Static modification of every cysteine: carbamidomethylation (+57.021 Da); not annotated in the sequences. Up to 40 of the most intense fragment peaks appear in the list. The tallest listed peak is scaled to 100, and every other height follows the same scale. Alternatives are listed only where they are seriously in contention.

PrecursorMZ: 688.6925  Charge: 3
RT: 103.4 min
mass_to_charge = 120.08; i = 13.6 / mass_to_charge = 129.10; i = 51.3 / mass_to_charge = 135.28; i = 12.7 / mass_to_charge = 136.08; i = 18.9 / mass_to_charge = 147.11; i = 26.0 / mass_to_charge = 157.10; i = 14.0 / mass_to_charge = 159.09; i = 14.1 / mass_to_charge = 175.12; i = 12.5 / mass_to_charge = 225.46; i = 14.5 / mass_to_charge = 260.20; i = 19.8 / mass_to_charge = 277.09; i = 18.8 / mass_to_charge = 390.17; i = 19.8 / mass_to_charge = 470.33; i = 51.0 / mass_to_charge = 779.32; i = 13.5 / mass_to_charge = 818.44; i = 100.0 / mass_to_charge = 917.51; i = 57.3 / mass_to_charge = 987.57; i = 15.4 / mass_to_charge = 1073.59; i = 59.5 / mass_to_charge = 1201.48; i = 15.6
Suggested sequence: YNSIDGELVGVVGDSWLLK
Confidence in the match: likely, 70%
Also possible: YNSIDGELVGVVGDSWILK [unlikely, 15%]
I/L variants: identical fragment masses.
Neutral mass: 2063.056 Da
Ion assignments for the first candidate: 129.10 y1-18; 136.08 imm(Y); 147.11 y1; 157.10 internal VG; 159.09 imm(W); 260.20 y2; 779.32 b7; 818.44 y7; 917.51 y8; 1073.59 y10

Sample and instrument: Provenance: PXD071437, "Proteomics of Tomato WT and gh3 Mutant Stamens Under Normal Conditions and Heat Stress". Sample source (organism): Solanum lycopersicum. The enzyme used for digestion was trypsin. Which instrument? Q Exactive.